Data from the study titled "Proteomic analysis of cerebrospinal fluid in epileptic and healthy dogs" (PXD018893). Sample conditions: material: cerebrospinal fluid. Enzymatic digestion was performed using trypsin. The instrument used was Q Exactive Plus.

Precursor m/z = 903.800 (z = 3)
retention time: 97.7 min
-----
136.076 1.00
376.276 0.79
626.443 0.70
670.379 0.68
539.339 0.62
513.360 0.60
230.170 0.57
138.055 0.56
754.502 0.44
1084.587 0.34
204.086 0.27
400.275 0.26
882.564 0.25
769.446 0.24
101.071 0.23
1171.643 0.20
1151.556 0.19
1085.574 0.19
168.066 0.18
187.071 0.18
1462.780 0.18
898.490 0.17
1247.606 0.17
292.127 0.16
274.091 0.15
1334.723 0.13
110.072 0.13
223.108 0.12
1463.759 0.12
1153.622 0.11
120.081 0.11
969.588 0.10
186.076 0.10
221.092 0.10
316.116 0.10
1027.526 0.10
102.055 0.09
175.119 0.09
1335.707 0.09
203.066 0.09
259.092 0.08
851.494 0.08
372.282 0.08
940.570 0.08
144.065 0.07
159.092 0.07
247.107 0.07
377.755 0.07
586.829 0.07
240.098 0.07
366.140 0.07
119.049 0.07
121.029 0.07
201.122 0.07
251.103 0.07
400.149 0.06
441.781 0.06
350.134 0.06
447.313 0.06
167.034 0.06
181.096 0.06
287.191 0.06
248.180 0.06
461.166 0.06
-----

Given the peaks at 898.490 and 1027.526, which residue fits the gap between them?
The gap equals 129.036 and corresponds to glutamate (E), which has a residue mass of 129.043.

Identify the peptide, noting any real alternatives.
[TMT6plex]-GILIQQSDSYQYGEEVMYK[TMT6plex]
Confidence: 0.99

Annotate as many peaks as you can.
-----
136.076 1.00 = imm Y
376.276 0.79 = y1
626.443 0.70 = b4
670.379 0.68 = y3
539.339 0.62 = y2
513.360 0.60 = b3
230.170 0.57 = tag ion
138.055 0.56 = n/a
754.502 0.44 = b5
1084.587 0.34 = n/a
204.086 0.27 = n/a
400.275 0.26 = b2
882.564 0.25 = b6
769.446 0.24 = y4
101.071 0.23 = imm Q
1171.643 0.20 = b9
1151.556 0.19 = n/a
1085.574 0.19 = n/a
168.066 0.18 = n/a
187.071 0.18 = internal-GE
1462.780 0.18 = b11
898.490 0.17 = y5
1247.606 0.17 = y8
292.127 0.16 = internal-YQ
274.091 0.15 = n/a
1334.723 0.13 = b10
110.072 0.13 = n/a
223.108 0.12 = internal-SY-CO
1463.759 0.12 = n/a
1153.622 0.11 = n/a
120.081 0.11 = n/a
969.588 0.10 = b7
186.076 0.10 = n/a
221.092 0.10 = internal-YG
316.116 0.10 = internal-GEE
1027.526 0.10 = y6
102.055 0.09 = imm E
175.119 0.09 = n/a
1335.707 0.09 = n/a
203.066 0.09 = internal-SD
259.092 0.08 = internal-EE
851.494 0.08 = n/a
372.282 0.08 = a2
940.570 0.08 = n/a
144.065 0.07 = n/a
159.092 0.07 = n/a
247.107 0.07 = n/a
377.755 0.07 = n/a
586.829 0.07 = n/a
240.098 0.07 = n/a
366.140 0.07 = n/a
119.049 0.07 = n/a
121.029 0.07 = n/a
201.122 0.07 = n/a
251.103 0.07 = internal-SY
400.149 0.06 = n/a
441.781 0.06 = n/a
350.134 0.06 = internal-YGE
447.313 0.06 = n/a
167.034 0.06 = n/a
181.096 0.06 = n/a
287.191 0.06 = b1
248.180 0.06 = n/a
461.166 0.06 = n/a
-----

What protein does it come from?
Complement factor H (CFH, A0A8C0S2A6), residues 945 to 963.